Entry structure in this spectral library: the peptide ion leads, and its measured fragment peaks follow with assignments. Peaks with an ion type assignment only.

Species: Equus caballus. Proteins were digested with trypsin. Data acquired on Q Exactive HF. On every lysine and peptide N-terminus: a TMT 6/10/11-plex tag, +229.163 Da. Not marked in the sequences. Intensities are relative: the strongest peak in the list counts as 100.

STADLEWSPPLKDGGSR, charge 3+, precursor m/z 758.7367
112.087	4	imm. R-NH3
158.092	6	y1-NH3
159.092	68	imm. W
175.119	19	y1
230.170	67	cleaved tag
243.134	4	internal-LE
288.119	5	internal-TAD
289.207	7	a1
317.202	13	b1
358.183	4	y4-H2O
359.167	5	y4-NH3
376.193	98	y4
390.254	5	a2
418.249	11	b2
461.291	4	a3
489.287	11	b3
491.220	8	y5
529.811	9	y8 2+
578.337	41	y9 2+
604.313	100	b4
621.853	9	y10 2+
665.454	4	internal-PPLK
683.430	4	internal-PLKD
714.893	7	y11 2+
717.397	35	b5
753.073	4	prec-NH3 3+
780.481	15	internal-PPLKD
818.446	11	a6
835.956	6	y13 2+
846.440	74	b6
950.015	5	b13 2+
1004.523	5	a7
1032.519	10	b7
1041.592	6	y8-NH3
1058.617	18	y8
1101.540	7	b8-H2O
1119.551	10	b8
1138.643	9	y9-NH3
1155.667	35	y9
1242.700	10	y10
1428.779	6	y11
Estimated probability: 99%

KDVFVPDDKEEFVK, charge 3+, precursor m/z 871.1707
120.081	5	imm. F
230.170	100	cleaved tag
351.730	17	b2 2+
376.275	46	y1
401.264	7	b3 2+
474.799	18	b4 2+
475.343	14	y2
524.333	12	b5 2+
559.432	5	a1
587.427	18	b1
619.380	60	y6 2+
622.412	18	y3
676.894	43	y7 2+
702.454	50	b2
751.454	15	y4
782.934	24	y9 2+
801.522	16	b3
832.467	5	y10 2+
865.173	7	prec-H2O 3+
880.497	10	y5
920.594	9	a4
931.037	8	b10 2+
943.454	4	internal-PDDKEE
948.590	34	b4
955.537	5	y12 2+
995.559	9	b11 2+
1019.665	11	a5
1047.659	36	b5
1069.091	7	b12 2+
1237.756	9	y6
1259.739	22	b7
1352.780	5	y7
1374.766	16	b8
1564.861	15	y9
Estimated probability: 99%

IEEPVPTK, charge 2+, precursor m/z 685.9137
230.170	100	cleaved tag
315.259	17	a1
343.254	19	b1
376.275	32	y1
444.302	5	a2
472.297	22	b2
477.324	3	y2
556.364	3	y3-H2O
573.345	10	a3
574.376	57	y3
601.339	22	b3
673.444	3	y4
698.392	12	b4
769.464	8	a5
770.499	15	y5
797.461	14	b5
881.531	3	y6-H2O
1028.583	3	y7
Estimated probability: 99%

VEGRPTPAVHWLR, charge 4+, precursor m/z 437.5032
110.072	100	imm. H
112.087	4	imm. R-NH3
158.092	7	y1-NH3
159.092	14	imm. W
169.097	3	internal-PA
171.113	3	internal-AV
175.119	31	y1
230.170	60	cleaved tag
271.176	4	y2-NH3
288.203	14	y2
296.150	4	internal-HW-CO
301.243	3	a1
306.174	6	y4 2+
324.145	5	internal-HW
329.238	8	b1
336.205	6	b4 2+
426.250	5	b6-H2O 2+
435.256	10	b6 2+
458.281	6	b2
474.282	25	y3
519.301	17	b8 2+
611.340	11	y4
654.377	5	b4-NH3
852.476	4	b6-NH3
Estimated probability: 99%